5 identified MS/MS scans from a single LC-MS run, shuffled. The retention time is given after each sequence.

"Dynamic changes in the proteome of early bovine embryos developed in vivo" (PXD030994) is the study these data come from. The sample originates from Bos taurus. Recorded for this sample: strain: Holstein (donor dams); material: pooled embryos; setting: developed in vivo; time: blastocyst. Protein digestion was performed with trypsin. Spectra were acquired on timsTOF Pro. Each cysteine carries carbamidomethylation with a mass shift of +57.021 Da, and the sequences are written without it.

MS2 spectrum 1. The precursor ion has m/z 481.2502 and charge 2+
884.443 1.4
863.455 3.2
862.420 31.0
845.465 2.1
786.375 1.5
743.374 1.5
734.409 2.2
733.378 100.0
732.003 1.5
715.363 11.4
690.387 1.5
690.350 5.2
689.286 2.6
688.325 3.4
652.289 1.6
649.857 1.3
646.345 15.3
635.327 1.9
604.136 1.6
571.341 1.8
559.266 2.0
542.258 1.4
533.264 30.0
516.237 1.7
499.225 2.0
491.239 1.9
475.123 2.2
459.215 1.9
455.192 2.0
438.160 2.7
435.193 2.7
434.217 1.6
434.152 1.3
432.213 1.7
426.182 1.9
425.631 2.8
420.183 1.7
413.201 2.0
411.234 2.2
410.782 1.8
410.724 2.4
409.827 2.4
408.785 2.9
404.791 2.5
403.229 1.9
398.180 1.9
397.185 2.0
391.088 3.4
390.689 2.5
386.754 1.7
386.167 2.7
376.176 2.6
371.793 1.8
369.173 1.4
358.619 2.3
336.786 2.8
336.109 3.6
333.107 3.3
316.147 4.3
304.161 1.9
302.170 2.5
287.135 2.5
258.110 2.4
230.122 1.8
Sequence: VESLTQER
Match probability: 0.99
Interpreted peaks:
884.443 1.4 "?"
863.455 3.2 "?"
862.420 31.0 "y(7)"
845.465 2.1 "?"
786.375 1.5 "?"
743.374 1.5 "?"
734.409 2.2 "?"
733.378 100.0 "y(6)"
732.003 1.5 "?"
715.363 11.4 "y(6)-H2O"
690.387 1.5 "?"
690.350 5.2 "?"
689.286 2.6 "?"
688.325 3.4 "?"
652.289 1.6 "?"
649.857 1.3 "?"
646.345 15.3 "y(5)"
635.327 1.9 "?"
604.136 1.6 "?"
571.341 1.8 "?"
559.266 2.0 "?"
542.258 1.4 "?"
533.264 30.0 "y(4)"
516.237 1.7 "y(4)-NH3"
499.225 2.0 "?"
491.239 1.9 "?"
475.123 2.2 "?"
459.215 1.9 "?"
455.192 2.0 "?"
438.160 2.7 "?"
435.193 2.7 "?"
434.217 1.6 "?"
434.152 1.3 "?"
432.213 1.7 "y(3)"
426.182 1.9 "?"
425.631 2.8 "?"
420.183 1.7 "?"
413.201 2.0 "?"
411.234 2.2 "?"
410.782 1.8 "?"
410.724 2.4 "?"
409.827 2.4 "?"
408.785 2.9 "?"
404.791 2.5 "?"
403.229 1.9 "?"
398.180 1.9 "?"
397.185 2.0 "?"
391.088 3.4 "?"
390.689 2.5 "?"
386.754 1.7 "?"
386.167 2.7 "?"
376.176 2.6 "?"
371.793 1.8 "?"
369.173 1.4 "?"
358.619 2.3 "?"
336.786 2.8 "?"
336.109 3.6 "?"
333.107 3.3 "?"
316.147 4.3 "b(3)"
304.161 1.9 "y(2)"
302.170 2.5 "int(SLT)"
287.135 2.5 "y(2)-NH3"
258.110 2.4 "?"
230.122 1.8 "?"
tR = 9.5 min

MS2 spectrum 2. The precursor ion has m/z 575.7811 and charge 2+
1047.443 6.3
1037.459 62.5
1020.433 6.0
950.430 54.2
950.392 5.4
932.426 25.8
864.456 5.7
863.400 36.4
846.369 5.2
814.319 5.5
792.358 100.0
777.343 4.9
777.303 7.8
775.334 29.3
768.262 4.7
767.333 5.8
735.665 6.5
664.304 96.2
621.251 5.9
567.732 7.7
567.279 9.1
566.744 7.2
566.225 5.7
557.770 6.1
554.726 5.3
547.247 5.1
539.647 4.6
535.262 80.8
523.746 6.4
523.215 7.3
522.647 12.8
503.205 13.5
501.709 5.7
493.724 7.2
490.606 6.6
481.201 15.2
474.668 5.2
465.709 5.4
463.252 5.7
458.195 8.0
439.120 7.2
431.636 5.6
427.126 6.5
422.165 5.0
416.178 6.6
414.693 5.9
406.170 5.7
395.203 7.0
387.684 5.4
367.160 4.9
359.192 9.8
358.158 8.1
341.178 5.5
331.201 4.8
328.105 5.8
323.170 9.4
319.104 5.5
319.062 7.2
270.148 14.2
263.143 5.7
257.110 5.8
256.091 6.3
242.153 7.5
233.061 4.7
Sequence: LSSAQESICR
Match probability: 0.99
Interpreted peaks:
1047.443 6.3 "?"
1037.459 62.5 "y(9)"
1020.433 6.0 "y(9)-NH3"
950.430 54.2 "y(8)"
950.392 5.4 "?"
932.426 25.8 "y(8)-H2O"
864.456 5.7 "?"
863.400 36.4 "y(7)"
846.369 5.2 "y(7)-NH3"
814.319 5.5 "?"
792.358 100.0 "y(6)"
777.343 4.9 "?"
777.303 7.8 "?"
775.334 29.3 "y(6)-NH3"
768.262 4.7 "?"
767.333 5.8 "?"
735.665 6.5 "?"
664.304 96.2 "y(5)"
621.251 5.9 "?"
567.732 7.7 "?"
567.279 9.1 "?"
566.744 7.2 "?"
566.225 5.7 "?"
557.770 6.1 "?"
554.726 5.3 "?"
547.247 5.1 "?"
539.647 4.6 "?"
535.262 80.8 "y(4)"
523.746 6.4 "?"
523.215 7.3 "?"
522.647 12.8 "?"
503.205 13.5 "?"
501.709 5.7 "?"
493.724 7.2 "?"
490.606 6.6 "?"
481.201 15.2 "?"
474.668 5.2 "?"
465.709 5.4 "?"
463.252 5.7 "?"
458.195 8.0 "?"
439.120 7.2 "?"
431.636 5.6 "?"
427.126 6.5 "?"
422.165 5.0 "?"
416.178 6.6 "int(SAQE)"
414.693 5.9 "?"
406.170 5.7 "?"
395.203 7.0 "?"
387.684 5.4 "y(6)-H2O^2+"
367.160 4.9 "?"
359.192 9.8 "b(4)"
358.158 8.1 "?"
341.178 5.5 "b(4)-H2O"
331.201 4.8 "?"
328.105 5.8 "?"
323.170 9.4 "?"
319.104 5.5 "?"
319.062 7.2 "?"
270.148 14.2 "?"
263.143 5.7 "?"
257.110 5.8 "?"
256.091 6.3 "?"
242.153 7.5 "?"
233.061 4.7 "?"
tR = 14.2 min

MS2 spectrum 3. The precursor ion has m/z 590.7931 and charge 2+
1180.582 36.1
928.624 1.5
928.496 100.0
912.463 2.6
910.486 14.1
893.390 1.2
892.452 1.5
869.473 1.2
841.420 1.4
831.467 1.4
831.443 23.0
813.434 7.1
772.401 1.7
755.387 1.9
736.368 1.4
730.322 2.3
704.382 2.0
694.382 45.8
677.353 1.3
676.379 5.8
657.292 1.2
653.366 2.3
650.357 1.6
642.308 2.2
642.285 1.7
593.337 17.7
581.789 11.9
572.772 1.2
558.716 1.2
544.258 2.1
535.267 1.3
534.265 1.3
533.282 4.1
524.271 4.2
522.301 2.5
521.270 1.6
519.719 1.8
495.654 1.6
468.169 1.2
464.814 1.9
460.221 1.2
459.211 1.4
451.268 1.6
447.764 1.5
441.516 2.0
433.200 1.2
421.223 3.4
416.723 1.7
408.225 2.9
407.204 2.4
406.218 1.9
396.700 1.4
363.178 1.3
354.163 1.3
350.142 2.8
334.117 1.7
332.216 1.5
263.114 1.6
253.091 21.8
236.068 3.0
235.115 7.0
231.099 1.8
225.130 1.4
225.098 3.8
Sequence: DHPHTAAYLR
Match probability: 0.99
Interpreted peaks:
1180.582 36.1 "p"
928.624 1.5 "?"
928.496 100.0 "y(8)"
912.463 2.6 "?"
910.486 14.1 "y(8)-H2O"
893.390 1.2 "b(8)"
892.452 1.5 "?"
869.473 1.2 "?"
841.420 1.4 "?"
831.467 1.4 "?"
831.443 23.0 "y(7)"
813.434 7.1 "y(7)-H2O"
772.401 1.7 "?"
755.387 1.9 "?"
736.368 1.4 "?"
730.322 2.3 "b(7)"
704.382 2.0 "?"
694.382 45.8 "y(6)"
677.353 1.3 "y(6)-NH3"
676.379 5.8 "y(6)-H2O"
657.292 1.2 "?"
653.366 2.3 "?"
650.357 1.6 "?"
642.308 2.2 "?"
642.285 1.7 "?"
593.337 17.7 "y(5)"
581.789 11.9 "p-H2O^2+"
572.772 1.2 "?"
558.716 1.2 "?"
544.258 2.1 "?"
535.267 1.3 "?"
534.265 1.3 "?"
533.282 4.1 "y(9)^2+"
524.271 4.2 "y(9)-H2O^2+"
522.301 2.5 "y(4)"
521.270 1.6 "?"
519.719 1.8 "?"
495.654 1.6 "?"
468.169 1.2 "?"
464.814 1.9 "?"
460.221 1.2 "?"
459.211 1.4 "?"
451.268 1.6 "y(3)"
447.764 1.5 "?"
441.516 2.0 "?"
433.200 1.2 "?"
421.223 3.4 "?"
416.723 1.7 "?"
408.225 2.9 "?"
407.204 2.4 "int(PHTA)"
406.218 1.9 "?"
396.700 1.4 "?"
363.178 1.3 "?"
354.163 1.3 "?"
350.142 2.8 "b(3)"
334.117 1.7 "?"
332.216 1.5 "?"
263.114 1.6 "?"
253.091 21.8 "b(2)"
236.068 3.0 "?"
235.115 7.0 "int(HP)"
231.099 1.8 "?"
225.130 1.4 "?"
225.098 3.8 "a(2)"
tR = 7.2 min

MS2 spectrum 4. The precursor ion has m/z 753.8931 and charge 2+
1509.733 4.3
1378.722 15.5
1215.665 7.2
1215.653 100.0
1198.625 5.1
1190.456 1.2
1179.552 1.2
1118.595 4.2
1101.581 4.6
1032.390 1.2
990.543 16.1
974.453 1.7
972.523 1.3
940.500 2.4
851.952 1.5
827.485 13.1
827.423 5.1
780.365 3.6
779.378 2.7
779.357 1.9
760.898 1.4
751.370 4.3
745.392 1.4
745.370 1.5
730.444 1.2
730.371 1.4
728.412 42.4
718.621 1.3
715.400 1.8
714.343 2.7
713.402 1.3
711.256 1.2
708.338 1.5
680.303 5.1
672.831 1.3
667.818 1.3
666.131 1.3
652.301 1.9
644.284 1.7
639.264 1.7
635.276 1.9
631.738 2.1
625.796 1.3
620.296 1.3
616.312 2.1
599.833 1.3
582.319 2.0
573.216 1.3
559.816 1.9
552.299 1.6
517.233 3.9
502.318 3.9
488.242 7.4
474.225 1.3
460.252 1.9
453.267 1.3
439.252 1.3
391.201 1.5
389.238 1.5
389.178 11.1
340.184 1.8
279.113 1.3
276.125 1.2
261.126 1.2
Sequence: AGYPQYVPEILEK
Match probability: 0.99
Interpreted peaks:
1509.733 4.3 "?"
1378.722 15.5 "y(11)"
1215.665 7.2 "y(10)"
1215.653 100.0 "?"
1198.625 5.1 "y(10)-NH3"
1190.456 1.2 "?"
1179.552 1.2 "?"
1118.595 4.2 "y(9)"
1101.581 4.6 "y(9)-NH3"
1032.390 1.2 "?"
990.543 16.1 "y(8)"
974.453 1.7 "?"
972.523 1.3 "y(8)-H2O"
940.500 2.4 "?"
851.952 1.5 "?"
827.485 13.1 "y(7)"
827.423 5.1 "?"
780.365 3.6 "?"
779.378 2.7 "b(7)"
779.357 1.9 "?"
760.898 1.4 "?"
751.370 4.3 "a(7)"
745.392 1.4 "p-NH3^2+"
745.370 1.5 "?"
730.444 1.2 "?"
730.371 1.4 "?"
728.412 42.4 "y(6)"
718.621 1.3 "?"
715.400 1.8 "?"
714.343 2.7 "int(PQYVPE)"
713.402 1.3 "?"
711.256 1.2 "?"
708.338 1.5 "?"
680.303 5.1 "b(6)"
672.831 1.3 "?"
667.818 1.3 "?"
666.131 1.3 "?"
652.301 1.9 "a(6)"
644.284 1.7 "?"
639.264 1.7 "?"
635.276 1.9 "?"
631.738 2.1 "?"
625.796 1.3 "?"
620.296 1.3 "?"
616.312 2.1 "?"
599.833 1.3 "y(10)-NH3^2+"
582.319 2.0 "?"
573.216 1.3 "?"
559.816 1.9 "y(9)^2+"
552.299 1.6 "?"
517.233 3.9 "b(5)"
502.318 3.9 "y(4)"
488.242 7.4 "?"
474.225 1.3 "?"
460.252 1.9 "?"
453.267 1.3 "int(PEIL)"
439.252 1.3 "int(VPEI)"
391.201 1.5 "?"
389.238 1.5 "y(3)"
389.178 11.1 "b(4)"
340.184 1.8 "int(PEI)"
279.113 1.3 "?"
276.125 1.2 "?"
261.126 1.2 "?"
tR = 68.1 min

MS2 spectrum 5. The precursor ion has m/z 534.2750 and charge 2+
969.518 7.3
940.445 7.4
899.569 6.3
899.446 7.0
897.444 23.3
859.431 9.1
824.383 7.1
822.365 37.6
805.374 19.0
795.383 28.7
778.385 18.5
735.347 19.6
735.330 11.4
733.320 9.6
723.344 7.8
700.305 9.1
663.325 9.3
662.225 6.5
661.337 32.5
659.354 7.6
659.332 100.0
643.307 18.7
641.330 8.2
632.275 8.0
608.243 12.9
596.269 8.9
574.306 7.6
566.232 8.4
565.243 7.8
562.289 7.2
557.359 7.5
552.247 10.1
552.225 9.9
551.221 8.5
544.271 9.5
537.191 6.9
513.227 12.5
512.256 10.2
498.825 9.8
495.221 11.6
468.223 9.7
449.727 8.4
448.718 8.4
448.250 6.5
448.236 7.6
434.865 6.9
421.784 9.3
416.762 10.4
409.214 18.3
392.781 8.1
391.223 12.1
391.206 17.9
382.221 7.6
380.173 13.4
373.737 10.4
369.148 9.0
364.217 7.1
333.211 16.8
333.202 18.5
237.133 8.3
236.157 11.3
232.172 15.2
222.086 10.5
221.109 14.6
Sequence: GLTHPNDSVK
Match probability: 0.99
Interpreted peaks:
969.518 7.3 "?"
940.445 7.4 "?"
899.569 6.3 "?"
899.446 7.0 "?"
897.444 23.3 "y(8)"
859.431 9.1 "?"
824.383 7.1 "?"
822.365 37.6 "b(8)"
805.374 19.0 "?"
795.383 28.7 "?"
778.385 18.5 "y(7)-H2O"
735.347 19.6 "b(7)"
735.330 11.4 "?"
733.320 9.6 "?"
723.344 7.8 "?"
700.305 9.1 "?"
663.325 9.3 "?"
662.225 6.5 "?"
661.337 32.5 "?"
659.354 7.6 "?"
659.332 100.0 "y(6)"
643.307 18.7 "?"
641.330 8.2 "y(6)-H2O"
632.275 8.0 "?"
608.243 12.9 "?"
596.269 8.9 "?"
574.306 7.6 "?"
566.232 8.4 "?"
565.243 7.8 "?"
562.289 7.2 "y(5)"
557.359 7.5 "?"
552.247 10.1 "?"
552.225 9.9 "?"
551.221 8.5 "?"
544.271 9.5 "y(5)-H2O"
537.191 6.9 "?"
513.227 12.5 "int(PNDSV)"
512.256 10.2 "?"
498.825 9.8 "?"
495.221 11.6 "?"
468.223 9.7 "?"
449.727 8.4 "?"
448.718 8.4 "?"
448.250 6.5 "?"
448.236 7.6 "y(4)"
434.865 6.9 "?"
421.784 9.3 "?"
416.762 10.4 "?"
409.214 18.3 "b(4)"
392.781 8.1 "?"
391.223 12.1 "?"
391.206 17.9 "b(4)-H2O"
382.221 7.6 "?"
380.173 13.4 "?"
373.737 10.4 "?"
369.148 9.0 "?"
364.217 7.1 "?"
333.211 16.8 "y(3)"
333.202 18.5 "?"
237.133 8.3 "?"
236.157 11.3 "?"
232.172 15.2 "?"
222.086 10.5 "?"
221.109 14.6 "?"
tR = 6.1 min